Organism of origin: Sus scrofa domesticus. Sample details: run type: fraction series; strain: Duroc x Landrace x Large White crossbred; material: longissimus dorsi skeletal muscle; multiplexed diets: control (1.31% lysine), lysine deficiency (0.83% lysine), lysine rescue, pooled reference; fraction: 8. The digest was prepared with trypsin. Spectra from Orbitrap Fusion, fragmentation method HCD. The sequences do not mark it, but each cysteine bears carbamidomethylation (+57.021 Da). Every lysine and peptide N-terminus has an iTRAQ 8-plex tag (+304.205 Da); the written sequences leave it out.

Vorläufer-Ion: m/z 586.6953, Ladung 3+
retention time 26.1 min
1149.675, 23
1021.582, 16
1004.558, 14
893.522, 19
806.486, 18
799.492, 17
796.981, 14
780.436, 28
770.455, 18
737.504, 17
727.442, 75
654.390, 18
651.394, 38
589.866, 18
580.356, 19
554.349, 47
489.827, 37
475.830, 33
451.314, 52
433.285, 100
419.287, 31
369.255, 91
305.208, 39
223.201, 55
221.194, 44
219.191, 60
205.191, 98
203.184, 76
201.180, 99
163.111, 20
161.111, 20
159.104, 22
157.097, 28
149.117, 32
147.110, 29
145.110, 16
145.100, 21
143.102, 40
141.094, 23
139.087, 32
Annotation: intact tag (305.208); b1^2 (369.255); b2^2 (433.285); y1 (451.314); b3^2 (489.827); b4^2 (554.349); y2 (580.356); b5^2 (589.866); y3 (651.394); b6^2 (654.390); b1 (737.504); y4 (780.436); y5 (893.522); y6-NH3 (1004.558); y6 (1021.582)
Suggested sequence: KQLEAEK (prob. 99%)
Modifications: only the fixed ones | Elemental formula: C57[13C]21H136N19[15N]3O22 | Calculated monoisotopic mass: 1757.0815 Da | Precursor error: -9.9 ppm | Explained intensity: 37% | Bonds covered: 6 of 6 | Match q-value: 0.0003 | Measured neutral mass: 1757.064 Da | Order taken from the database: none